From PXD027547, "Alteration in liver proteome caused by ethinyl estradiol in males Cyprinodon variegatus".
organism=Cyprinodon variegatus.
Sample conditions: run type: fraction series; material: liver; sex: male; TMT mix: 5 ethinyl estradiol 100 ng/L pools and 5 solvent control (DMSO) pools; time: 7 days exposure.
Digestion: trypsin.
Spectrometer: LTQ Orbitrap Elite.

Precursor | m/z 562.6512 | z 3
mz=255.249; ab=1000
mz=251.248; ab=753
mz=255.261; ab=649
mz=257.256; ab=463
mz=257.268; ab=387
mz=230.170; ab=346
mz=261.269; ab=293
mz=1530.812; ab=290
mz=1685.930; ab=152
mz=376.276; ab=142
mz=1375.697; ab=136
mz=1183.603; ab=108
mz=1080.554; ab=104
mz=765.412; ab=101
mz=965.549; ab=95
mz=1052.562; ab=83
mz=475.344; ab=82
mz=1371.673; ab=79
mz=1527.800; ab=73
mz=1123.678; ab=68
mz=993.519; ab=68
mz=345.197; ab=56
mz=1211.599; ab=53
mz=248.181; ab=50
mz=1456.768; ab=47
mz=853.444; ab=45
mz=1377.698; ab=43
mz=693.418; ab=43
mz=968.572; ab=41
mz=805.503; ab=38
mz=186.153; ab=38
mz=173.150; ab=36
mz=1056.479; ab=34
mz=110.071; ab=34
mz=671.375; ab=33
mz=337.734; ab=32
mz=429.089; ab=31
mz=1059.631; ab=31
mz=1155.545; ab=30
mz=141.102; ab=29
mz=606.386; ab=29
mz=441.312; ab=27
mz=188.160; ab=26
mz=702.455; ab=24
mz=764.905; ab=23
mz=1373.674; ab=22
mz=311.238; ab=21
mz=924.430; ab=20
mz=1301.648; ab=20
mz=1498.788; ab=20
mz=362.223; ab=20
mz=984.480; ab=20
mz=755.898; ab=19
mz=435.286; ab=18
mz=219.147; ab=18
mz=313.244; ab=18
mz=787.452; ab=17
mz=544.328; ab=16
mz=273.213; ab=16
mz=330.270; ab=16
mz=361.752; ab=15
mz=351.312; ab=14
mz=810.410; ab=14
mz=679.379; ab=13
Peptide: [+229.1629]-DK[+229.1629]MC[+57.0215]SMVK[+229.1629]
Posterior probability: 90%
Formula: C63[13C]12H131N14[15N]3O19S3
Theoretical neutral mass: 1684.9283 Da
Mass error: +2.1 ppm
Intensity explained: 21%
Backbone bonds with an ion: 7 of 7
Neutral mass: 1684.932 Da
Residues the ladder does not order: none
Peaks accounted for: 376.276 = y1; 475.344 = y2; 606.386 = y3; 693.418 = y4; 853.444 = y5; 984.480 = y6; 671.375 = y7^2; 345.197 = b1; 702.455 = b2; 993.519 = b4; 1080.554 = b5; 1211.599 = b6; 805.503 = a3; 1052.562 = a5; 1183.603 = a6; 1685.930 = precursor; 230.170 = intact tag